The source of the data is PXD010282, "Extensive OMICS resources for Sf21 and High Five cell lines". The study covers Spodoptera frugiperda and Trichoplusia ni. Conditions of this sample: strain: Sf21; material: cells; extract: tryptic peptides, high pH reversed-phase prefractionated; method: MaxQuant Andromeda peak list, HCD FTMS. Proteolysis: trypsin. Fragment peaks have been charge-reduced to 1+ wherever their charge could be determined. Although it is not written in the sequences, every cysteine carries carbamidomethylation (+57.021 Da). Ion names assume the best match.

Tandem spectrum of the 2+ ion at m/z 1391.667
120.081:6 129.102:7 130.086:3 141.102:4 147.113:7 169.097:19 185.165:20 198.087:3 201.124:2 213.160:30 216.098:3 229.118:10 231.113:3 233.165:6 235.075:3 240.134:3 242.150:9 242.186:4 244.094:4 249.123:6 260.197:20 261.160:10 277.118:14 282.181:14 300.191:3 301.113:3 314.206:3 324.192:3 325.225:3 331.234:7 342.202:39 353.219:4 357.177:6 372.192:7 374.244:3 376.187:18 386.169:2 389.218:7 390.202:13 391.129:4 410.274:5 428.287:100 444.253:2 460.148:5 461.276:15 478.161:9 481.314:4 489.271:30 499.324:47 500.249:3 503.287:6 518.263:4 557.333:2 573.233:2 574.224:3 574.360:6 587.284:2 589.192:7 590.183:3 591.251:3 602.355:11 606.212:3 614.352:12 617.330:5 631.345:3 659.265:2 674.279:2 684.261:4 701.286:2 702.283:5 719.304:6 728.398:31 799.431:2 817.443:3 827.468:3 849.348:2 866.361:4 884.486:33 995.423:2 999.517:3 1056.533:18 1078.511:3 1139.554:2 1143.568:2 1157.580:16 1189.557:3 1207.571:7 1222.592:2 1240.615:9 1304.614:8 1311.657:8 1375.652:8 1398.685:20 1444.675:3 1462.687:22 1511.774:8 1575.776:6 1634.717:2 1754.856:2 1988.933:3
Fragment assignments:
- 120.081: imm(F)
- 129.102: y1-H2O
- 130.086: y1-NH3
- 141.102: internal AP-CO
- 147.113: y1
- 169.097: internal AP
- 185.165: a2
- 198.087: internal QS-H2O
- 201.124: internal IS
- 213.160: b2
- 216.098: internal QS
- 229.118: internal VE
- 233.165: internal FL-CO
- 235.075: internal SM(+15.99)
- 240.134: internal APA
- 242.150: internal LQ
- 242.186: y2-H2O
- 244.094: internal NE
- 249.123: internal EF-CO
- 260.197: y2
- 261.160: internal FL
- 277.118: internal EF
- 282.181: internal PAL
- 301.113: internal NDA
- 314.206: a3
- 324.192: b3-H2O
- 331.234: y3
- 342.202: b3
- 353.219: internal APAL
- 357.177: internal NEI
- 372.192: internal EFL-H2O
- 376.187: internal VEF
- 386.169: internal DGVN
- 389.218: internal FLQ
- 390.202: internal EFL
- 391.129: internal M(+15.99)NE
- 410.274: y4-H2O
- 428.287: y4
- 461.276: a4
- 478.161: internal SM(+15.99)NE
- 489.271: b4
- 499.324: y5
- 518.263: internal EFLQ
- 574.360: a5
- 602.355: b5
- 614.352: y6
- 728.398: y7
- 799.431: b7-H2O
- 817.443: b7
- 827.468: y8
- 884.486: y9
- 999.517: y10
- 1056.533: y11
- 1143.568: b10-CH4SO
- 1157.580: y12
- 1189.557: b10-H2O
- 1207.571: b10
- 1240.615: y13-CH4SO
- 1304.614: y13
- 1311.657: y14-CH4SO
- 1375.652: y14
- 1398.685: y15-CH4SO
- 1444.675: y15-H2O
- 1462.687: y15
- 1511.774: y16-CH4SO
- 1575.776: y16
- 1754.856: y18-CH4SO
- 1988.933: y20-CH4SO
Likeliest peptide: IVEFLQSM(+15.99)NEISAM(+15.99)TGDGVNDAPALK
Match probability: 99%
Mods: oxidation on M8 and oxidation on M14 | Molecular formula: C118H192N30O43S2 | Calculated mass: 2781.3201 Da | Bonds covered: 21 of 25